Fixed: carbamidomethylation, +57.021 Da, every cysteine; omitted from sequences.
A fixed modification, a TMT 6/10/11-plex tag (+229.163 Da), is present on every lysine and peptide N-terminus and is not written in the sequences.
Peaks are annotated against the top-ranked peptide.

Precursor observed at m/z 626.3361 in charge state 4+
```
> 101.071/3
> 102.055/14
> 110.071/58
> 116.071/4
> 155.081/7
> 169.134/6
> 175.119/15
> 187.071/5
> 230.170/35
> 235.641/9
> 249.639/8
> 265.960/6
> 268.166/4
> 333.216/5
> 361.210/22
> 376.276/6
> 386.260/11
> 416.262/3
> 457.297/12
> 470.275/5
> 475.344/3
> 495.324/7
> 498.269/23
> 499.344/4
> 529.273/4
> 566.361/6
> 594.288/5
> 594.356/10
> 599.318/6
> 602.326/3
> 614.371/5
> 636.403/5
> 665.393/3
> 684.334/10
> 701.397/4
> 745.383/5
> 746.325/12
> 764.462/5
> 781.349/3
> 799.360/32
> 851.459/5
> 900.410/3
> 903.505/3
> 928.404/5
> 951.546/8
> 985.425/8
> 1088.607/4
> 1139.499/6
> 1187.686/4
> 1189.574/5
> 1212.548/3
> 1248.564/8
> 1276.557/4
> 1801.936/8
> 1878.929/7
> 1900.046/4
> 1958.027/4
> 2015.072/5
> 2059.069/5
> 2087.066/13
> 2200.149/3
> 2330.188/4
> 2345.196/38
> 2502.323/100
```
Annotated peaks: 101.071 [imm. Q], 102.055 [imm. E], 175.119 [y1], 230.170 [intact tag], 416.262 [y3], 602.326 [y5], 701.397 [y6], 1801.936 [b11], 1900.046 [y14], 1958.027 [b13], 2015.072 [y15], 2059.069 [a14], 2087.066 [b14], 2200.149 [b15], 2502.323 [p]
Likeliest peptide: EEDRVEQKEAEVGELQR
Confidence: 90%
Runners-up: none found
PTMs: only the fixed ones
Backbone bonds with an ion: 8 of 16
Protein match: Tuftelin (TUFT1, Q9NNX1)
Neutral mass: 2501.315 Da

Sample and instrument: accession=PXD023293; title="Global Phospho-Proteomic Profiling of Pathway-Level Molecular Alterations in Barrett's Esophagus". Source organism: Homo sapiens. Experimental condition: material: esophageal biopsy; multiplexed: Barrett's esophagus, paired adjacent normal and non-Barrett's control biopsies. Protease for the digest: trypsin. These spectra were measured on Q Exactive HF-X. Where isotope peaks gave a fragment's charge, it was converted to its singly charged m/z.